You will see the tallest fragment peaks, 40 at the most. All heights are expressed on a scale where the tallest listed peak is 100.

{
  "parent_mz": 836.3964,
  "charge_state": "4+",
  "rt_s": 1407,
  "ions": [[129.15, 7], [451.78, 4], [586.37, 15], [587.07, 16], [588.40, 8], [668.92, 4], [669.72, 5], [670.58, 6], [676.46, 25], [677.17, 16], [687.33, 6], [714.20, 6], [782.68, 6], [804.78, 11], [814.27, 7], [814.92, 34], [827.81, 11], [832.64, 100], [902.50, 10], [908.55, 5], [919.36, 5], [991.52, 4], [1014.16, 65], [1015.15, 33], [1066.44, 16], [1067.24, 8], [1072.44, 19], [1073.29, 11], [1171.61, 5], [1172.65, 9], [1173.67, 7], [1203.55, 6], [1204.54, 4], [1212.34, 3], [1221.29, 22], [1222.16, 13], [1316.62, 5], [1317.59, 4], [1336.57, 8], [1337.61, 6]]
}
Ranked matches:
* KENSEVNTPGFLPNHDHSEQYEHNRVHK | 99%
Calculated mass: 3341.5562 Da; Share of listed intensity explained: 43%; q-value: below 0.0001; Protein match: Zinc transporter ZIP10 (Slc39a10, Q6P5F6); Position in protein: 241-268; Species: Mus musculus; Residues whose order the peaks leave open: E2-N3, S4-E5, N7-T8, G10-F11, P13-N14, H15-D16, H17-S18, E19-K28
Peaks accounted for:
- 129.15: y1-H2O
- 451.78: b8(2+)
- 588.40: b5
- 668.92: b18(3+)
- 676.46: y16(3+)
- 687.33: b6
- 782.68: y12(2+)
- 902.50: b8
- 908.55: y14(2+)
- 991.52: y25(3+)
- 1014.16: y16(2+)
- 1066.44: b27(3+) or y27-H2O(3+)
- 1072.44: y27(3+)
- 1172.65: y19(2+)
- 1203.55: b11
- 1204.54: b11 M+1
- 1221.29: y20(2+)
- 1316.62: b12
- 1317.59: b12 M+1
- 1336.57: b23-H2O(2+)

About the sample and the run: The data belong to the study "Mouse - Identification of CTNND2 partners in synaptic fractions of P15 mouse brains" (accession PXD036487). This one is from Mus musculus. Recorded for this sample: strain: Swiss; material: brain synaptic membrane fraction; time: postnatal day 15. Protease used: trypsin. Acquisition details: instrument Orbitrap Fusion, fragmentation HCD. Expect fragment mass errors of up to 0.5 m/z.